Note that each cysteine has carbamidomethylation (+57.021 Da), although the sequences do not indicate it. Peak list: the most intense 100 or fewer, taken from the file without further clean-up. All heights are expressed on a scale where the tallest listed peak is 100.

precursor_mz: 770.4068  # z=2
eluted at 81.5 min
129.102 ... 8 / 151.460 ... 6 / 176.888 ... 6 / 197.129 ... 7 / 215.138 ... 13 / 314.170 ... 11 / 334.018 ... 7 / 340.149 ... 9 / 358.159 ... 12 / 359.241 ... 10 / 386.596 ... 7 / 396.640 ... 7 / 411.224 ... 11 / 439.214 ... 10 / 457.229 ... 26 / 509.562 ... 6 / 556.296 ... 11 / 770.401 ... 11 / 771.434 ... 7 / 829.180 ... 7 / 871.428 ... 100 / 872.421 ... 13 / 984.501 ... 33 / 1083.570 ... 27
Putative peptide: EIDVVIPANDDAIR
Confidence: probable
Other contenders: none in contention
PTMs: none | Calculated mass: 1538.7940 Da | Bond coverage: 5 of 13 | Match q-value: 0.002 | Source protein: Small ribosomal subunit protein uS2 (rpsB, P21464) | Protein positions: 195-208 | Organism: Bacillus subtilis | Measured neutral mass: 1538.799 Da | Specificity: one end was not made by the enzyme
Annotation: 871.428 y8; 984.501 y9; 1083.570 y10; 457.229 b4; 215.138 a2; 358.159 b3; 314.170 int. DVV; 770.401 precursor++; 556.296 b5; 359.241 y3; 439.214 b4-H2O; 340.149 b3-H2O

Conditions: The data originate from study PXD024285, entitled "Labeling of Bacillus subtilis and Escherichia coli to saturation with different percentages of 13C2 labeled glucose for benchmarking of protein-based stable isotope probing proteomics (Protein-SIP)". Species in the dataset: Escherichia coli and Bacillus subtilis subsp. subtilis 6051-HGW. Sample conditions: strain: ATCC 6051; material: cells; medium: Bacillus minimal medium with glucose; treatment: glucose-2-13C labeling; dose: 0% 13C2 glucose (natural abundance). Protein digestion was performed with trypsin. MS2 spectra: HCD, acquired on Q Exactive Plus.